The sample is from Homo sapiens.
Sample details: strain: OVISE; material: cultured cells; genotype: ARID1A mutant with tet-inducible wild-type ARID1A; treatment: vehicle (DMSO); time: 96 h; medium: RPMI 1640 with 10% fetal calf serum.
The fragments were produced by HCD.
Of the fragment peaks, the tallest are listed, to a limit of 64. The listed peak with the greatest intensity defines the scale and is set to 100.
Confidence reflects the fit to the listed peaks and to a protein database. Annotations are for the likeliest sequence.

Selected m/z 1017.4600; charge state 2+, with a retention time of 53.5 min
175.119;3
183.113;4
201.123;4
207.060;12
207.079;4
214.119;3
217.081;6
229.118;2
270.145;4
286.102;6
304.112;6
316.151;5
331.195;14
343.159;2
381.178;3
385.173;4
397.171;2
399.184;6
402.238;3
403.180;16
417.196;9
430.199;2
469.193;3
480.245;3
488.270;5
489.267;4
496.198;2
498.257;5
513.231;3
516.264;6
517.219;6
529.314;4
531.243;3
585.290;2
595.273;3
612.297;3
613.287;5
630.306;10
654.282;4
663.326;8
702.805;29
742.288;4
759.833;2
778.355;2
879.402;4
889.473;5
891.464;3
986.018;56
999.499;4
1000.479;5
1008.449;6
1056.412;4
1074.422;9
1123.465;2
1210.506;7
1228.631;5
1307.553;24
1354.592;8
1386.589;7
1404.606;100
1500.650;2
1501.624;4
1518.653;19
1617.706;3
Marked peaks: 183.11 b2-H2O, 201.12 b2, 214.12 int(VN), 217.08 int(SE), 229.12 int(EV), 270.15 b3-H2O, 286.10 int(SSE-H2O), 304.11 int(SSE), 316.15 int(SEV), 331.20 y3, 343.16 int(EVN), 397.17 int(PPSD), 399.18 b4-H2O, 402.24 y4, 403.18 int(SSEV), 417.20 b4, 488.27 a5, 489.27 y5, 498.26 b5-H2O, 516.26 b5, 612.30 b6-H2O, 613.29 b6-NH3, 630.31 b6, 654.28 y13 2+, 663.33 y7, 702.81 y14 2+, 759.83 y15 2+, 778.36 y8, 879.40 y9, 1008.45 y10, 1123.47 y11, 1210.51 y12, 1307.55 y13, 1386.59 y14-H2O, 1404.61 y14, 1500.65 y15-H2O, 1501.62 y15-NH3, 1518.65 y15, 1617.71 y16
Proposed peptides:
* ISSEVNPPSDETDSSSAPSK, probability 99%
Modifications: none | Mass error: -0.9 ppm | Explained intensity: 69% | Cleavages seen: 14 of 19 | Protein: Eukaryotic translation initiation factor 4 gamma 2 (EIF4G2, P78344) | Position in protein: 780-799 | Protein's organism: Homo sapiens | Order taken from the database: I1-S2, S3-E4, P18-K20